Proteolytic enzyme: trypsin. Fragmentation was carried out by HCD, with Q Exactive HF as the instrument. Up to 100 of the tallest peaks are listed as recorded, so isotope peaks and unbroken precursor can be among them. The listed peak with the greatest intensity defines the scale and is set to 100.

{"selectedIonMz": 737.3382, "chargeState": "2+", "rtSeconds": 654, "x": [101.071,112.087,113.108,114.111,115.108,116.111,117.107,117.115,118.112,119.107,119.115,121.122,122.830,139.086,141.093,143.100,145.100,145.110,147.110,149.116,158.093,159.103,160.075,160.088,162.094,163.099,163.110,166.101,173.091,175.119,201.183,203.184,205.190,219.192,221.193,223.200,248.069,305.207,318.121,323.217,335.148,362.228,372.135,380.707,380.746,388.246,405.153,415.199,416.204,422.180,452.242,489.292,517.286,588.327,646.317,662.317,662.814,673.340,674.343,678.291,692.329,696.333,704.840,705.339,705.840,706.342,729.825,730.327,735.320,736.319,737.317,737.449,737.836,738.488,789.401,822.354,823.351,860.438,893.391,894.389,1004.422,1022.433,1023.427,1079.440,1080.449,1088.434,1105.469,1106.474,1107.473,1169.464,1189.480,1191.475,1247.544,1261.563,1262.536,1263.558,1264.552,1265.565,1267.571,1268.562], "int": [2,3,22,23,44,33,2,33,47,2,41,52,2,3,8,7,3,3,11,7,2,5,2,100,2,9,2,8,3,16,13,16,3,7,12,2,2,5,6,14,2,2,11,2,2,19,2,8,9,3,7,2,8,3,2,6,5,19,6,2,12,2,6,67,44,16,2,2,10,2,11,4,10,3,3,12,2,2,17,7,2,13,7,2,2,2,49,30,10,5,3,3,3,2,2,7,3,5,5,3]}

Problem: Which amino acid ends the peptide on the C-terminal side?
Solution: R, that is, arginine.

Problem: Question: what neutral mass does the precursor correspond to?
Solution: It is 1472.662 Da, since (m/z − 1.00728) × 2 gives that value.

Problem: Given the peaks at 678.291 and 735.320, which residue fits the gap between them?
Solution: Spacing 57.029 -> glycine (G), residue mass 57.021.

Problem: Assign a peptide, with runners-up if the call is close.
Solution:
- [+304.2054]-M[+15.9949]EASGGAQSC[+57.0215]R 99%

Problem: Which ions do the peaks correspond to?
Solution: y1+ 175.119 | y2+ 335.148 | y3+ 422.180 | y6+ 678.291 | y7+ 735.320 | y8+ 822.354 | y9+ 893.391 | y10+ 1022.433 | b1+ 452.242 | y1-NH3+ 158.093 | y2-NH3+ 318.121 | y3-NH3+ 405.153 | y10-H2O+ 1004.422 | b3-CH4SO+ 588.327 | b6-CH4SO+ 789.401 | b7-CH4SO+ 860.438 | precursor-CH4SO++ 705.339 | Imm-Q 101.071 | Imm-R-NH3 112.087 | tag reporter 113.108 | tag reporter 114.111 | tag reporter 115.108 | tag reporter 116.111 | tag reporter 117.107 | tag reporter 117.115 | tag reporter 118.112 | tag reporter 119.107 | tag reporter 119.115 | tag reporter 121.122 | precursor-CH4SO++ isotope 705.840 | precursor-CH4SO++ 2nd isotope 706.342 | y7+ isotope 736.319 | y8+ isotope 823.351 | y9+ isotope 894.389 | y10+ isotope 1023.427

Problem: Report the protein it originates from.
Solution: Glucose 6-phosphate dehydrogenase assembly protein (opcA, B0JT84), residues 395 to 405.

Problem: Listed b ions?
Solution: b1.